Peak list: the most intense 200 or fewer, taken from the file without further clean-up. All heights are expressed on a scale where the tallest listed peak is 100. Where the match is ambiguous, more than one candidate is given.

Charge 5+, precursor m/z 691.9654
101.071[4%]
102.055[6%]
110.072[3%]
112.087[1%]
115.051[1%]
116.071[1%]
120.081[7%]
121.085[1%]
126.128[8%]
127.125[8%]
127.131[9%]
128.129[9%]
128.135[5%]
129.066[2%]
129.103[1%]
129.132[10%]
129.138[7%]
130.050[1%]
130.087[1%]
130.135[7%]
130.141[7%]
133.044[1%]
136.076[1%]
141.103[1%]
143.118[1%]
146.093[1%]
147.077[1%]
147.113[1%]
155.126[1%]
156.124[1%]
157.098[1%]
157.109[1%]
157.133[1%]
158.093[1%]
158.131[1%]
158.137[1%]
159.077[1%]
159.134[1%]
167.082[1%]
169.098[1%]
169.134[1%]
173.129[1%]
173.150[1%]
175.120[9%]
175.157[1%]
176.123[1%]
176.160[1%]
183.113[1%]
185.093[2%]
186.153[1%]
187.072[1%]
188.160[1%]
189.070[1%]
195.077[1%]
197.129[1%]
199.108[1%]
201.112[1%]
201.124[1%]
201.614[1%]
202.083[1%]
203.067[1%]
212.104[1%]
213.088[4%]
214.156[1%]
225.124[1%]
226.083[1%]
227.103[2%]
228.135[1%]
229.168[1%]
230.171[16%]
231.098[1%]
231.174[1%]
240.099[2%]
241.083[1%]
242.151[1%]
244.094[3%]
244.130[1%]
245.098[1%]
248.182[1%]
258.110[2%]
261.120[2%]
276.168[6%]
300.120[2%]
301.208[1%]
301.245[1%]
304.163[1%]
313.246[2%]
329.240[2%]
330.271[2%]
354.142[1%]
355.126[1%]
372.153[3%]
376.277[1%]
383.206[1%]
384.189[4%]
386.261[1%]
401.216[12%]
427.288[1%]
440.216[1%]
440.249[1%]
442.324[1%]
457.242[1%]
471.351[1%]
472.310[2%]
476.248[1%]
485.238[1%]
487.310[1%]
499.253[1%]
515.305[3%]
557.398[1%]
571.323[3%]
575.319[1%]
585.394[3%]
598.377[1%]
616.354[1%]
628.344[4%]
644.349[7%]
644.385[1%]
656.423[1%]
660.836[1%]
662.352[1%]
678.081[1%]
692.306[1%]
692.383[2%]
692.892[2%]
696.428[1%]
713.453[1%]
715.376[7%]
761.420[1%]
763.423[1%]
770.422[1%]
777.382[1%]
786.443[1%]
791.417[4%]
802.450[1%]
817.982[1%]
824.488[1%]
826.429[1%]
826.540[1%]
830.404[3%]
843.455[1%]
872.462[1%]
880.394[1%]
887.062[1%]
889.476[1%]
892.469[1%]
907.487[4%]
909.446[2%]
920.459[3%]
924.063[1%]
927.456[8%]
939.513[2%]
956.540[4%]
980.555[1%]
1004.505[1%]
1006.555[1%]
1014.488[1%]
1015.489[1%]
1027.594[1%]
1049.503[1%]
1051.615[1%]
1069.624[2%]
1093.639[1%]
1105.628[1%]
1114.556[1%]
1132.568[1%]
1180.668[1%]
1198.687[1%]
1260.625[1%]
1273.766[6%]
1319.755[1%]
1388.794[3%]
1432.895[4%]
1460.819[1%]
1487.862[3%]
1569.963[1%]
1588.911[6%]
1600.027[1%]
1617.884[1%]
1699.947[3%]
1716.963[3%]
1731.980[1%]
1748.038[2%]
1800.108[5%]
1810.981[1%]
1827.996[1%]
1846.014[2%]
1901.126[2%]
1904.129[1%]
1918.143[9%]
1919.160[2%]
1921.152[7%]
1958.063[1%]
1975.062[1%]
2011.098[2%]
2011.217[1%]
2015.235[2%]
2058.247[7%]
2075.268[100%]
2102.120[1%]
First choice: GGEQINK(tmt)IQQDSGC(cam)K(tmt)VQISPDSGGLPER
Probability correct: 0.99
Elemental formula: C139[13C]8H245N41[15N]2O50S; Matched intensity: 38%; Backbone bonds with an ion: 16 of 27; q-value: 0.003; Taxon: Homo sapiens; Order not fixed by the main ion series: N6-K7, Q9-K15, V16-I18, G24-L25
Ion assignments: tag ion (230.17); y3 (401.22); tag reporter (129.13); tag reporter (128.13); tag reporter (127.13); y1 (175.12); tag reporter (127.13); tag reporter (126.13); y9 (927.46); tag reporter (130.14); y7 (715.38); tag reporter (130.14); tag reporter (129.14); E immonium (102.06); tag reporter (128.14); b7 (956.54); y3-NH3 (384.19); y6 (628.34); Q immonium (101.07); b4 (372.15); internal-INK(tmt) (585.39); y8 (830.40); b3 (244.09); y5 (571.32); b8 (1069.62); internal-SPD (300.12); y9-H2O (909.45); b7-NH3 (939.51); y3(2+) (201.11); internal-QINK(tmt) (713.45); y10 (1014.49); tag ion iso1 (231.17); y2 (304.16); b2 (115.05); internal-GGL (228.14); y1-NH3 (158.09); b4-H2O (354.14); b4-NH3 (355.13); b5 (485.24); R-NH3 immonium (112.09); a5 (457.24); internal-SGG (202.08); C(cam) immonium (133.04); y10 iso1 (1015.49); internal-SGC(cam)K(tmt) (662.35); y1 iso1 (176.12); y1-H2O (157.11); b8-H2O (1051.62); internal-GC(cam)K(tmt) (575.32); b15 (2102.12); b3 iso1 (245.10); y3(2+) iso1 (201.61); b3-H2O (226.08); y3-H2O (383.21)

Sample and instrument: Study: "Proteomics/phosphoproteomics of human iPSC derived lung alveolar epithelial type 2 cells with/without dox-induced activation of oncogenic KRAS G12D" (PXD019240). The sample derives from Homo sapiens. Conditions of this sample: strain: iPSC line with NKX2-1 GFP and SFTPC tdTomato reporters; material: iPSC-derived alveolar epithelial type 2 cells; genotype: doxycycline-inducible KRAS G12D in AAVS1; extract: whole proteome; tmt mix: doxycycline vs vehicle. Protein cleavage by trypsin. Acquisition was done on Q Exactive HF-X. These are deconvoluted peaks, so an ion of higher charge, the precursor included, can appear at its 1+ m/z.